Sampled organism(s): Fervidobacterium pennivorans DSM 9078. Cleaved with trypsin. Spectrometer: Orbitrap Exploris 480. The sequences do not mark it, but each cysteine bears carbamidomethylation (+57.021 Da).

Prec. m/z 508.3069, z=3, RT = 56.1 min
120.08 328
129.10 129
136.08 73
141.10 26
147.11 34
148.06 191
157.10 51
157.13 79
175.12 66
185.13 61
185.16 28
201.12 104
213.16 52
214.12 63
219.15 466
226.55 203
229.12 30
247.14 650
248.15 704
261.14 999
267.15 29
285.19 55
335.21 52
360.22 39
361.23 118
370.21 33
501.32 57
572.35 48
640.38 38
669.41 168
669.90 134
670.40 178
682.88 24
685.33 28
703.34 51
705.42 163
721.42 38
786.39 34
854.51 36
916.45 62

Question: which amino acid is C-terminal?
Arginine, i.e. R.

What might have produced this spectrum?
IAALRDITPAQVVR
ID confidence: 0.99

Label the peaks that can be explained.
175.12 → y1
501.32 → y4
572.35 → y5
669.41 → y6
335.21 → y6^2
669.90 → y12^2
705.42 → y13^2
185.13 → b2
640.38 → b6
854.51 → b8
157.13 → a2
670.40 → y12^2 iso1

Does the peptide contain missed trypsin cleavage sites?
Count: 1. Location: after R5.

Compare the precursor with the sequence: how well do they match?
The mass error is -0.2 ppm, as the calculated m/z is 508.3070.

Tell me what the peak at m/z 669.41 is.
m/z 669.41 = y6; the last 6 residues (PAQVVR), charge 1+.

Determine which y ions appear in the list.
y1, y4, y5, y6, y12 and y13.